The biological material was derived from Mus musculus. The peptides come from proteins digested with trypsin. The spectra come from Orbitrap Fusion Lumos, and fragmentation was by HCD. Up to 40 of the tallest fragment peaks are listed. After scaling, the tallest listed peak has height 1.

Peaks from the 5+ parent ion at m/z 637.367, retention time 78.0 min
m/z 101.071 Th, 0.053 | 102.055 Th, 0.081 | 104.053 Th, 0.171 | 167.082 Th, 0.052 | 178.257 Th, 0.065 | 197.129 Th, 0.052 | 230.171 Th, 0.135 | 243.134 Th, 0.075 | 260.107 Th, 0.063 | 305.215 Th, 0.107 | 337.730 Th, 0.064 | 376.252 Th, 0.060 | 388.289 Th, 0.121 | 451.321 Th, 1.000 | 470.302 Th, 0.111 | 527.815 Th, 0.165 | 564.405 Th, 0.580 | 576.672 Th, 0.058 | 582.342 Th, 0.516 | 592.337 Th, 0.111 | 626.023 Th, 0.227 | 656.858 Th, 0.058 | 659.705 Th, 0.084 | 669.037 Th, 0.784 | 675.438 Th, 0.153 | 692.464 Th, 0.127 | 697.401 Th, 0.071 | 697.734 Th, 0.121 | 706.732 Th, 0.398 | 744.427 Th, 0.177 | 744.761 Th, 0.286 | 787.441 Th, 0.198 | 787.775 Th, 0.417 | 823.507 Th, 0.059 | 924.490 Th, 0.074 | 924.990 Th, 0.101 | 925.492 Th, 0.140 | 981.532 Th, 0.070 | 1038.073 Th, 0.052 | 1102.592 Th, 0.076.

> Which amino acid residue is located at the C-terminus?
Lysine, K.

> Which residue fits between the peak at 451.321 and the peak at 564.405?
A residue mass of 113.084, that of leucine or isoleucine (L/I), matches the observed gap of 113.084.

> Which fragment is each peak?
451.321,y1
564.405,y2
692.464,y3
823.507,y4
376.252,b1
470.302,b3^2+
527.815,b4^2+
592.337,b5^2+
656.858,b6^2+
582.342,b7^3+
626.023,b8^3+
669.037,b9^3+
706.732,b10^3+
744.427,b11^3+
787.441,b12^3+
675.438,y3-NH3
243.134,EI internal
260.107,MQ internal
101.071,imm Q
102.055,imm E
104.053,imm M
305.215,intact tag
744.761,b11^3+ isotope
787.775,b12^3+ isotope

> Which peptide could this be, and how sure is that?
* (+304.21)-AMK(+304.21)DEEK(+304.21)MEILEMQLK(+304.21) (0.99)

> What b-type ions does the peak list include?
b1, b3, b4, b5, b6, b7, b8, b9, b10, b11 and b12.

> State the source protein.
Tropomyosin alpha-4 chain (Tpm4, Q6IRU2), residues 98 to 113.

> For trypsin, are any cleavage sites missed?
2 skipped, after K3 and K7.

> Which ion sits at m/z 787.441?
At m/z 787.441: b12^3+, corresponding to the first 12 residues (AMKDEEKMEILE), charge 3+.